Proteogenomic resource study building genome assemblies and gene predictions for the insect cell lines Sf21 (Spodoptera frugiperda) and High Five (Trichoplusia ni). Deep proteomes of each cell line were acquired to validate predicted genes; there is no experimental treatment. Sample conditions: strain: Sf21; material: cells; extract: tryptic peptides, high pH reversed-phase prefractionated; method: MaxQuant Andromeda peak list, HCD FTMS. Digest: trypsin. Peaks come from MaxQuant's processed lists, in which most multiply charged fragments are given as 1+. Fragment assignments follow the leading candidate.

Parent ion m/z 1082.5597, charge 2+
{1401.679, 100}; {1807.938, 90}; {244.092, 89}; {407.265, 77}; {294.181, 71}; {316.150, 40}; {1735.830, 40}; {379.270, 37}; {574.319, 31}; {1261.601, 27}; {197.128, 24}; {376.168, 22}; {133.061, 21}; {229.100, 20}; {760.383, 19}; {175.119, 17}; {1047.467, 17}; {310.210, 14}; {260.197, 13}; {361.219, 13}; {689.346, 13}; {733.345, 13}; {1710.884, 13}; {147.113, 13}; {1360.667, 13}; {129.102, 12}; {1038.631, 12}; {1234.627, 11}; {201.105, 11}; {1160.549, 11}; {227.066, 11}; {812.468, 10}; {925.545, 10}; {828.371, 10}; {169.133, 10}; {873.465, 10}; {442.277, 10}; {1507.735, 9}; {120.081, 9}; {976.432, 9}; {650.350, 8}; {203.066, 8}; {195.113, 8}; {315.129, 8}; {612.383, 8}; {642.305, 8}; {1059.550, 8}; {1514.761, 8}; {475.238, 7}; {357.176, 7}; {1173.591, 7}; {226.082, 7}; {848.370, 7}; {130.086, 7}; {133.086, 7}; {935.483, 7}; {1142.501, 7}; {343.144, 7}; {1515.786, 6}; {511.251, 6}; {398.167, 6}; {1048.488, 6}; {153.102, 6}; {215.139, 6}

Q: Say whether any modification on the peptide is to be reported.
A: Modifications to report: none.

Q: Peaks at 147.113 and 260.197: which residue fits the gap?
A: They sit 113.084 apart, and that matches leucine or isoleucine (L/I) (residue mass 113.084).

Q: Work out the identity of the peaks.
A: y1-H2O = 129.10, y1-NH3 = 130.09, y1 = 147.11, b2-H2O = 226.08, b2-NH3 = 227.07, b2 = 244.09, y2 = 260.20, internal-PPV = 294.18, internal-PVI = 310.21, internal-GQE = 315.13, internal-PMN = 343.14, b3 = 357.18, internal-IPPV = 407.27, y5 = 574.32, internal-PMNWL = 642.31, b6 = 650.35, y6 = 689.35, y7 = 760.38, y8 = 873.47, y9 = 1059.55, y10 = 1173.59, y12 = 1401.68, y13 = 1514.76, y15 = 1710.88, y16 = 1807.94

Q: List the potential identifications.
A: DQIPPVIPMNWLADGQELK - 99%

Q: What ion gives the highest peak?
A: m/z: 1401.679 | Ion: y12 | Description: the last 12 residues (PMNWLADGQELK), charge 1+

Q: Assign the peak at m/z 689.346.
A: m/z 689.346 is labelled y6, which refers to the last 6 residues (DGQELK), charge 1+.